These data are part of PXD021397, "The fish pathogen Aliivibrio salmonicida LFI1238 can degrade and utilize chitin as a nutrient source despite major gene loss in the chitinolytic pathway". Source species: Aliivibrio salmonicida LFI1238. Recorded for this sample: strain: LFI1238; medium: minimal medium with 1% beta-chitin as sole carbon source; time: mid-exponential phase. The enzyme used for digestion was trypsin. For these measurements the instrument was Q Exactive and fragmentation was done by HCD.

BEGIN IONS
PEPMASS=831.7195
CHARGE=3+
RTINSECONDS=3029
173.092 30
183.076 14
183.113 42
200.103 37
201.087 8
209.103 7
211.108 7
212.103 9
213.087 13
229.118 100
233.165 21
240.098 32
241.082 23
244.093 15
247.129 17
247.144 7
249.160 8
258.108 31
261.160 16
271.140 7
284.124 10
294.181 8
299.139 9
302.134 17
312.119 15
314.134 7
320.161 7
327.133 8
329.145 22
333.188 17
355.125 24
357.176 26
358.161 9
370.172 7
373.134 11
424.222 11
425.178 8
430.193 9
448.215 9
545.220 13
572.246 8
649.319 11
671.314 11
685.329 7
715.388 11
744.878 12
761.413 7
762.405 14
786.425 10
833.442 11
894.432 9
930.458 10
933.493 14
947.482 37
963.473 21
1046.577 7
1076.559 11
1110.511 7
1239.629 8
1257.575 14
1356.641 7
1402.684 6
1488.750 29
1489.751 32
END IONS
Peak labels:
247.129: y2 +EV
173.092: b2 +TA
302.134: b3 +E
430.193: b4 +Q
545.220: b5 +D
229.118: y2-H2O
357.176: y3-H2O
358.161: y3-NH3
284.124: b3-H2O
329.145: internal-AEQ
355.125: internal-EQD-H2O
373.134: internal-EQD
425.178: internal-AHSE
Matches:
* TAEQDFSEDQLIAHSEFVAQEV, probability 0.60
Precursor neutral mass: 2492.137 Da